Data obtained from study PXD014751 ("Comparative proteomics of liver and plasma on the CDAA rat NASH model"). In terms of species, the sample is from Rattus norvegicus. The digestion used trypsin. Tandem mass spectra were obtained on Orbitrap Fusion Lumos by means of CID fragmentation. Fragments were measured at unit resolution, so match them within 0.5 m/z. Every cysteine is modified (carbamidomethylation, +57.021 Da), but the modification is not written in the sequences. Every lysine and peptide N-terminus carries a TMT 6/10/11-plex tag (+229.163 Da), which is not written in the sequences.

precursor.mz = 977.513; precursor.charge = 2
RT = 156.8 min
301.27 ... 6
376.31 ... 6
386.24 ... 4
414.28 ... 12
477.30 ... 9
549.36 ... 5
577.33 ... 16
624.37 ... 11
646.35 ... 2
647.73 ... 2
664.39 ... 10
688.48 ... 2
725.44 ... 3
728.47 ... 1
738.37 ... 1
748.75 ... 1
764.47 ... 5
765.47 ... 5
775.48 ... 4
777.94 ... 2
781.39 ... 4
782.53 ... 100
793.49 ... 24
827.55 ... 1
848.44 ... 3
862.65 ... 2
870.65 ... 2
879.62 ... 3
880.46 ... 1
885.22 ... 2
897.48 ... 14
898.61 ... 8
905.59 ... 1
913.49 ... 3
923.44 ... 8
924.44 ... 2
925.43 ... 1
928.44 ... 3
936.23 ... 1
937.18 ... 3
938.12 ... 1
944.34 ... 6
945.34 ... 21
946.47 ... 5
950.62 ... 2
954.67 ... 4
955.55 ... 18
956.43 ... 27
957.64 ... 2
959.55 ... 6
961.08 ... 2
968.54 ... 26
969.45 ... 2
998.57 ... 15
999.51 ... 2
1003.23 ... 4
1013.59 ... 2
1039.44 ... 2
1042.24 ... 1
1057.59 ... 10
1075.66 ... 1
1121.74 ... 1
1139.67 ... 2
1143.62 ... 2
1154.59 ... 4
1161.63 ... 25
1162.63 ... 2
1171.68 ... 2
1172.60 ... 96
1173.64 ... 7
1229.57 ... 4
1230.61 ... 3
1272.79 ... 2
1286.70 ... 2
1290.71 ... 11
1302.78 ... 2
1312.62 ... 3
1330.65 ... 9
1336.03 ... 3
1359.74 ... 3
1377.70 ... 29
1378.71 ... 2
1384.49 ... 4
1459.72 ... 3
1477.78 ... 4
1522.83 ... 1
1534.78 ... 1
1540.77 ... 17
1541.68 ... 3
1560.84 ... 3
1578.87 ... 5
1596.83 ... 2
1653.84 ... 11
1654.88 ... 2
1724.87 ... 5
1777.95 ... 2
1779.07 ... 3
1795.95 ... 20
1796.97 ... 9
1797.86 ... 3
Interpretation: ALYSEYTDGTFTK (confidence 99%)
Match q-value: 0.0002 | Source protein: Ceruloplasmin (Cp, P13635) | Species: Rattus norvegicus | Order not shown by the fragments: none
Fragment ions: 301.27 -> b1; 376.31 -> y1; 386.24 -> a2; 414.28 -> b2; 477.30 -> y2; 549.36 -> a3; 577.33 -> b3; 624.37 -> y3; 664.39 -> b4; 725.44 -> y4; 764.47 -> y5-H2O; 775.48 -> b5-H2O; 782.53 -> y5; 793.49 -> b5; 879.62 -> y6-H2O; 897.48 -> y6; 898.61 -> y6 isotope; 928.44 -> a6; 956.43 -> b6; 968.54 -> p-H2O++; 998.57 -> y7; 999.51 -> y7 isotope; 1057.59 -> b7; 1143.62 -> y8-H2O; 1154.59 -> b8-H2O; 1161.63 -> y8; 1162.63 -> y8 isotope; 1172.60 -> b8; 1173.64 -> b8 isotope; 1229.57 -> b9; 1230.61 -> b9 isotope; 1272.79 -> y9-H2O; 1290.71 -> y9; 1312.62 -> b10-H2O; 1330.65 -> b10; 1359.74 -> y10-H2O; 1377.70 -> y10; 1378.71 -> y10 isotope; 1459.72 -> b11-H2O; 1477.78 -> b11; 1540.77 -> y11; 1541.68 -> y11 isotope; 1560.84 -> b12-H2O; 1578.87 -> b12; 1653.84 -> y12; 1654.88 -> y12 isotope